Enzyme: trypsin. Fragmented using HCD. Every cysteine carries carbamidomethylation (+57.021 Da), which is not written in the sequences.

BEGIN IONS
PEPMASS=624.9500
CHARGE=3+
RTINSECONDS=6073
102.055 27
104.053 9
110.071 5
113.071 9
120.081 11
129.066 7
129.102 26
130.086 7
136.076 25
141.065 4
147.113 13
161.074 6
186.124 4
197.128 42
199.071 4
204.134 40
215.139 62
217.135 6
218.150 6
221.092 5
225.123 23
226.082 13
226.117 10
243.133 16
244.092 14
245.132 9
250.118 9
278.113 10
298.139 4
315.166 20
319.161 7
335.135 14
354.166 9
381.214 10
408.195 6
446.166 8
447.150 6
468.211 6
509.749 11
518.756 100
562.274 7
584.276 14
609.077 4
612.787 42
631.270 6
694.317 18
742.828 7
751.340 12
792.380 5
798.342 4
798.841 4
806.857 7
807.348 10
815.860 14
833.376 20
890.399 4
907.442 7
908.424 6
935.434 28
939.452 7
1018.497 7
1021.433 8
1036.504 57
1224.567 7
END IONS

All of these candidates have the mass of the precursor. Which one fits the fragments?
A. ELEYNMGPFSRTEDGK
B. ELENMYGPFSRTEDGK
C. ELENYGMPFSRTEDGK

Choice C (ELENYGMPFSRTEDGK).

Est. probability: 0.99
Peak identities: a1+ 102.06, M immonium 104.05, F immonium 120.08, y1-H2O+ 129.10, y1-NH3+ 130.09, Y immonium 136.08, y1+ 147.11, y2-H2O+ 186.12, y2+ 204.13, a2+ 215.14, internal YG 221.09, b2-H2O+ 225.12, internal EN-H2O 226.08, b2+ 243.13, internal EN 244.09, internal NY-CO 250.12, internal NY 278.11, y3+ 319.16, internal NYG 335.14, b3-H2O+ 354.17, b4-H2O+ 468.21, y9-H2O++ 509.75, y9++ 518.76, y10++ 584.28, y11++ 612.79, b5-H2O+ 631.27, y12++ 694.32, y13-NH3++ 742.83, y13++ 751.34, y7+ 792.38, y14-H2O++ 806.86, y14-NH3++ 807.35, y14++ 815.86, y8+ 939.45, y9-H2O+ 1018.50, y9+ 1036.50, y11+ 1224.57